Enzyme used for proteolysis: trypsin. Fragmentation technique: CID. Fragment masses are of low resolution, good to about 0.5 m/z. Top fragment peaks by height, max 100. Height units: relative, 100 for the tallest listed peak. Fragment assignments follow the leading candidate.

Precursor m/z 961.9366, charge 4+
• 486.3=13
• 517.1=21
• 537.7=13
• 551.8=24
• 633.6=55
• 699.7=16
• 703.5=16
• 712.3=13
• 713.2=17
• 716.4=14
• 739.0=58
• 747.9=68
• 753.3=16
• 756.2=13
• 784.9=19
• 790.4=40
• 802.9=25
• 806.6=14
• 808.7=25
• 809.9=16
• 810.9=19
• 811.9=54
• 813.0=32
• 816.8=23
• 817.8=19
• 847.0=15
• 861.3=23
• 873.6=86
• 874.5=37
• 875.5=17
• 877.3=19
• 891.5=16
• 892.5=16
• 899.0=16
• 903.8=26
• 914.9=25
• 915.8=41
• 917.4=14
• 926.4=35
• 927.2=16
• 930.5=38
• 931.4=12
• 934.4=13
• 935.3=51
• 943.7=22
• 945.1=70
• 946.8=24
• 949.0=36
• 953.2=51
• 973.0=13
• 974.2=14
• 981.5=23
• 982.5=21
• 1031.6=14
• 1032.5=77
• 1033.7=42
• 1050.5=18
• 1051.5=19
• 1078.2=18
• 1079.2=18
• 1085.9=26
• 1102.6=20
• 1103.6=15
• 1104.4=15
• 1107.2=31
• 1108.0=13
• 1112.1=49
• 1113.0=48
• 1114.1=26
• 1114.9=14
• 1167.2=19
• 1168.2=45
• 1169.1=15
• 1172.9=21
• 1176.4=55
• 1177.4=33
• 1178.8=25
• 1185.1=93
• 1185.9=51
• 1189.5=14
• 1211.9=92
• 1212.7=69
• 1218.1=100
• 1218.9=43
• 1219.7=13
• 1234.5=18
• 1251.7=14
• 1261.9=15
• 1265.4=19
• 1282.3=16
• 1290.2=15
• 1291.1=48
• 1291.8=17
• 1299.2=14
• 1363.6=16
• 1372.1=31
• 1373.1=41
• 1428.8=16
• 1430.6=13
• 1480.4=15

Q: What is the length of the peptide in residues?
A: 34 residues in total.

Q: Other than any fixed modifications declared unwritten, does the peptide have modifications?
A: Yes, namely carbamidomethylation on C16, carbamidomethylation on C25 and carbamidomethylation on C28.

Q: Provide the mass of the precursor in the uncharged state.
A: From (m/z − 1.00728) × 4 we get 3843.717 Da.

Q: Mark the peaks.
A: y15++ (873.6) | y17++ (981.5) | y19++ (1112.1) | y21++ (1211.9) | y23++ (1291.1) | y24++ (1372.1) | y25++ (1428.8) | b10 (1102.6) | b10++ (551.8) | b11++ (633.6) | b14++ (747.9) | b15++ (811.9) | b19++ (1050.5) | b20++ (1107.2) | b21++ (1185.1) | b21+++ (790.4) | y5-NH3 or b9-H2O++ (486.3) | b10 M+1 (1103.6)

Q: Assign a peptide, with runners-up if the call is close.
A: GHVDLNDHTLYGTAQC(cam)TTDLRPEDC(cam)AQC(cam)LDAAVK (near certain, 99%)

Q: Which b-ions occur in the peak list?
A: b10, b11, b14, b15, b19, b20 and b21.

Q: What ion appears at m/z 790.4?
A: The peak at m/z 790.4 comes from b21+++, that is, the first 21 residues (GHVDLNDHTLYGTAQCTTDLR), charge 3+.

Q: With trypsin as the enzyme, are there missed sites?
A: None were missed.

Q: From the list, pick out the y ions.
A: y15, y17, y19, y21, y23, y24 and y25.